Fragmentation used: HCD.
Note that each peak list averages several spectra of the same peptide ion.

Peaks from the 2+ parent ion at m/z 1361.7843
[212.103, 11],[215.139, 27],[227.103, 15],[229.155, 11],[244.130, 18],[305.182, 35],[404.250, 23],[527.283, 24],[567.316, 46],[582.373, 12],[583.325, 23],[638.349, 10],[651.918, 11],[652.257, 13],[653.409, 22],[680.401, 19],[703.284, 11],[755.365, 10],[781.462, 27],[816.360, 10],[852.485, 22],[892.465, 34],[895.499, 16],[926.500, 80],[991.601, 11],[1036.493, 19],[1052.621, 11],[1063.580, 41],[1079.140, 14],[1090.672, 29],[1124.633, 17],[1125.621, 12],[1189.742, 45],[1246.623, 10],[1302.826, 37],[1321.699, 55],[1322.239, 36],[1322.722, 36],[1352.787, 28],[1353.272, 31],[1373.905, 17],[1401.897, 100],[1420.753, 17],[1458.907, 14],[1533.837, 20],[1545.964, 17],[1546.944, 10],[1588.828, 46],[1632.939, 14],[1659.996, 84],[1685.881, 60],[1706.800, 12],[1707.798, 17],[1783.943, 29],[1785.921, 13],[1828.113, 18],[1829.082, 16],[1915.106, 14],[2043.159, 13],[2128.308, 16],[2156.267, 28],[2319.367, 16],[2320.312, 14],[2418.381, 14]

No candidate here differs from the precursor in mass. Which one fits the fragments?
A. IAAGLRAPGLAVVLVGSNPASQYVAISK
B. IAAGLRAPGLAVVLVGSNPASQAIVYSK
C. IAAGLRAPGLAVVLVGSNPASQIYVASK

Candidate C: IAAGLRAPGLAVVLVGSNPASQIYVASK. Matched b and y ions stand at 21 for A, 21 for B and 26 for C.

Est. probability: 99%
Marked peaks: y3 (305.182), y4 (404.250), y5 (567.316), y6 (680.401), y8 (895.499), y10 (1063.580), y13 (1321.699), y14 (1420.753), y15 (1533.837), b6 (582.373), b7 (653.409), b11 (991.601), b12 (1090.672), b13 (1189.742), b14 (1302.826), b14^2 (651.918), b15 (1401.897), b16 (1458.907), b17 (1545.964), b18 (1659.996), b20 (1828.113), b21 (1915.106), b22 (2043.159), b23 (2156.267), b24 (2319.367), b25 (2418.381), y12-H2O (1246.623), a15 (1373.905), precursor-H2O^2 (1352.787), precursor-NH3^2 (1353.272), internal NP (212.103), internal VGS (244.130), y13+i (1322.722), b17+i (1546.944)